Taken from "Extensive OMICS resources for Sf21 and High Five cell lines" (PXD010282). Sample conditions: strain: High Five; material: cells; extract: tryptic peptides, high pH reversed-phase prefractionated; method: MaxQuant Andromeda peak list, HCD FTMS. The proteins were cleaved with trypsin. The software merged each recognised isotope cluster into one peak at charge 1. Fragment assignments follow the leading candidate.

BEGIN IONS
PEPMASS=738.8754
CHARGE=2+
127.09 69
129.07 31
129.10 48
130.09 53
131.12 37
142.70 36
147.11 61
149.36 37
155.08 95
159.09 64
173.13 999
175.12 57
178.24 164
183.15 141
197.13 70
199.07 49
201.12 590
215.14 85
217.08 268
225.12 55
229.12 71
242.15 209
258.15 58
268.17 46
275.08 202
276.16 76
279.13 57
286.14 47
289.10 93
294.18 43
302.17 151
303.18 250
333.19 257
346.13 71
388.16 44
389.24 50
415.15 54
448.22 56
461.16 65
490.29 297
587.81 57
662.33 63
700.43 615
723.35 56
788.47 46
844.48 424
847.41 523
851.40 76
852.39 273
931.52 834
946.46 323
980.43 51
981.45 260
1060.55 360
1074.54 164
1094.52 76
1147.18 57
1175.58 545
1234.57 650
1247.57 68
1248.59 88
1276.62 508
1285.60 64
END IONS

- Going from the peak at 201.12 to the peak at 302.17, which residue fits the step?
  The distance between the peaks is 101.05, which fits the residue mass of threonine (T), 101.05.

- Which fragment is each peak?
  y1 +K 147.11, y2 +E 276.16, y3 +L 389.24, y4 +T 490.29, y6 +PI 700.43, y8 +GS 844.48, y9 +S 931.52, y10 +E 1060.55, y11 +D 1175.58, y12 +T 1276.62, b2 +SL 201.12, b3 +T 302.17, y1-H2O 129.10, y1-NH3 130.09, y2-H2O 258.15, a2 173.13, LT-H2O internal 197.13, TD-H2O internal 199.07, LT internal 215.14, TD internal 217.08, TDE internal 346.13

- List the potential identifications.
  - SLTDESGSPITLEK, near certain

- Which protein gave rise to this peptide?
  Uncharacterized protein LOC113494126 isoform X1 (LOC113494126, A0A7E5VIJ3, Trichoplusia ni), residues 2761 to 2774.

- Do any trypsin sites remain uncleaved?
  It has none.

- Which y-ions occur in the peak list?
  y1, y2, y3, y4, y6, y8, y9, y10, y11 and y12.

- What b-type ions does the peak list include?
  b2 and b3.